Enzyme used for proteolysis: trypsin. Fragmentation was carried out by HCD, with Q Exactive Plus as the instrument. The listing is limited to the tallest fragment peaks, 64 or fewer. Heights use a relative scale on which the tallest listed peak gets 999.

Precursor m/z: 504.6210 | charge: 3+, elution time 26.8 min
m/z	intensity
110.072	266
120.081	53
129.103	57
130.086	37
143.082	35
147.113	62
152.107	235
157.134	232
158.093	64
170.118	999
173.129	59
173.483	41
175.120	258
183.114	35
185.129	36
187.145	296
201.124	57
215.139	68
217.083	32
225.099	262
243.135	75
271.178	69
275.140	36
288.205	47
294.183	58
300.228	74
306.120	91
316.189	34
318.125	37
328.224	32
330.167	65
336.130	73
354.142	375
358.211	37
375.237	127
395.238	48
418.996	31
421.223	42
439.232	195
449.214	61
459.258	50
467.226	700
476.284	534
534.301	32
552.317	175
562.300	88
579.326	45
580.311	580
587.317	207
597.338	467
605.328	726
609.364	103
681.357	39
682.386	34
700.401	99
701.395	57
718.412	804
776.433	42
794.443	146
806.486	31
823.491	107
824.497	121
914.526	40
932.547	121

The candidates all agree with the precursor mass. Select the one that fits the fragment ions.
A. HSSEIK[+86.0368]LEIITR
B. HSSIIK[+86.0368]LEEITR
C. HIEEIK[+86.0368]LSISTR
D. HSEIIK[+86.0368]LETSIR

Choice D, HSEIIK[+86.0368]LETSIR.

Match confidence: probable
Matched peaks: 718.412 (y6), 605.328 (y5), 467.226 (b4), 580.311 (b5), 476.284 (y4), 354.142 (b3), 110.072 (H immonium), 225.099 (b2), 175.120 (y1), 587.317 (y5-H2O), 439.232 (a4), 552.317 (a5), 794.443 (b6), 375.237 (y3), 932.547 (y7), 700.401 (y6-H2O), 562.300 (b5-H2O), 243.135 (int EI), 300.228 (int IK[+86.0368]-CO), 336.130 (b3-H2O), 271.178 (y2-NH3), 215.139 (int EI-CO), 330.167 (int SEI), 158.093 (y1-NH3), 449.214 (b4-H2O), 173.129 (int SI-CO), 201.124 (int SI), 459.258 (y4-NH3), 288.205 (y2), 776.433 (b6-H2O), 914.526 (y7-H2O), 358.211 (y3-NH3), 183.114 (int SI-H2O), 217.083 (int SE), 328.224 (int IK[+86.0368])